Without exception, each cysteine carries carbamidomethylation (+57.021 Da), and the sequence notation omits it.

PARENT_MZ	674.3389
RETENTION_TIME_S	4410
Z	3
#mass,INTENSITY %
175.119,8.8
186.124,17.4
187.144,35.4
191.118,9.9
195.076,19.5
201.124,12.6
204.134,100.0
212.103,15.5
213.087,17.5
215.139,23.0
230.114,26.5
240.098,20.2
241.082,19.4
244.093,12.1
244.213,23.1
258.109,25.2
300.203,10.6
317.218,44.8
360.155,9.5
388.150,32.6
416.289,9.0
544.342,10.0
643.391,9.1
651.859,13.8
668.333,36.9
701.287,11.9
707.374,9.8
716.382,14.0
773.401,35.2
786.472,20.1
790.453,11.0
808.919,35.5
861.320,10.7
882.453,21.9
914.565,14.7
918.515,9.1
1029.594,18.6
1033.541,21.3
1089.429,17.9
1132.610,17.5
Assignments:
* 204.134 = y2
* 317.218 = y3
* 416.289 = y4
* 544.342 = y5
* 786.472 = y7
* 914.565 = y8
* 1029.594 = y9
* 651.859 = y11^2
* 716.382 = y12^2
* 773.401 = y13^2
* 808.919 = y14^2
* 882.453 = y15^2
* 258.109 = b2
* 186.124 = y2-18
* 707.374 = y12-18^2
* 240.098 = b2-18
* 241.082 = b2-17
* 388.150 = b3-17
* 701.287 = b6-18
* 861.320 = b7-18
* 1089.429 = b9-18
* 230.114 = a2
* 668.333 = prec-18^3
* 244.093 = internal NE
Putative IDs:
* QEFANECLDKIEQVIGK	0.99
PTMs: only the fixed ones
Calculated monoisotopic mass: 2019.9935 Da
Bond coverage: 12 of 16
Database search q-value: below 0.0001
Source protein: Type A flavoprotein, putative (EHI_159860, C4LX61)
Residues: 56-72
Species: Entamoeba histolytica
Observed mass: 2019.995 Da

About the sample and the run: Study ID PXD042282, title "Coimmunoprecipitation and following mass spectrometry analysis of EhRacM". The origin of the sample is Entamoeba histolytica HM-1:IMSS. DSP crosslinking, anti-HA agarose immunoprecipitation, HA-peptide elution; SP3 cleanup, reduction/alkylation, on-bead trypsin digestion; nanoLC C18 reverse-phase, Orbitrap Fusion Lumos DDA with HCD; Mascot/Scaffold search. Sample details: strain: HM-1:IMSS; material: trophozoites; genotype: HA-EhRacM overexpression; treatment: DSP crosslinking; medium: BIS medium; extract: anti-HA co-immunoprecipitation eluate. Proteins were cut into peptides with trypsin. The instrument was Orbitrap Fusion Lumos.